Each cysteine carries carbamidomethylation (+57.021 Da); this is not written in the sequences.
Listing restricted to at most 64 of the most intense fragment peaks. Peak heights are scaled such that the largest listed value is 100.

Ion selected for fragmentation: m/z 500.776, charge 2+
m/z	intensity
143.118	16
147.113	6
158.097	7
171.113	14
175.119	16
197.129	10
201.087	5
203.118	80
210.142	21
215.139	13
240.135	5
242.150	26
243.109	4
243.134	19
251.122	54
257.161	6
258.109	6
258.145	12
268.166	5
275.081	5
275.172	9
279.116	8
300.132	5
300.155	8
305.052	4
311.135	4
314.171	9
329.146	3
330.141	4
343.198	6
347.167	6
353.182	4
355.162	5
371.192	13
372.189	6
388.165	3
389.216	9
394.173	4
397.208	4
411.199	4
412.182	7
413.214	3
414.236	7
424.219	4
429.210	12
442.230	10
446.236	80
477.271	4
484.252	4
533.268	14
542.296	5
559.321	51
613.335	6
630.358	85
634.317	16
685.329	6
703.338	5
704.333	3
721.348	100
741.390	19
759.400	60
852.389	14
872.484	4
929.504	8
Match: AGLEAIGNQK, 99%
Mods: none | Formula: C42H73N13O15 | Intensity explained: 56% | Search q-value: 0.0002 | From protein: SPARC-like protein 1 (Sparcl1, P70663) | Location: 299-308 | Observed mass: 999.537 Da
Explained peaks: 630.358 is y6; 446.236 is y4; 759.400 is y7; 559.321 is y5; 242.150 is b3; 741.390 is y7-H2O; 243.134 is int LE; 143.118 is int GL-CO; 171.113 is int GL; 371.192 is b4; 215.139 is int LE-CO; 429.210 is y4-NH3; 258.145 is y2-NH3; 442.230 is b5; 314.171 is int LEA; 389.216 is y3; 275.172 is y2; 929.504 is y9; 300.155 is int GLE; 414.236 is a5; 372.189 is y3-NH3; 343.198 is a4; 257.161 is y2-H2O; 613.335 is y6-NH3; 147.113 is y1; 300.132 is int GNQ; 542.296 is y5-NH3; 201.087 is int EA; 872.484 is y8; 353.182 is b4-H2O; 243.109 is int NQ; 424.219 is b5-H2O; 413.214 is int IGNQ
Probably co-isolated: FMSTSVGDR (2+), giving 175.119 is y1; 279.116 is b2; 347.167 is y3; 533.268 is y5; 634.317 is y6; 721.348 is y7; 852.389 is y8

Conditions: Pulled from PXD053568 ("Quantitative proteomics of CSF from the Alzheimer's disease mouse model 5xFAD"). The origin of the sample is Mus musculus. The study tests how amyloid pathology in the 5xFAD Alzheimer's disease mouse model changes the cerebrospinal fluid proteome, using an improved CSF collection method. CSF from 7-month-old 5xFAD mice and wild-type littermates (n = 5 each) was analysed by label-free LC-MS/MS with both data-dependent and data-independent acquisition. Proteolysis: trypsin. Run on Q Exactive HF, fragmented with HCD.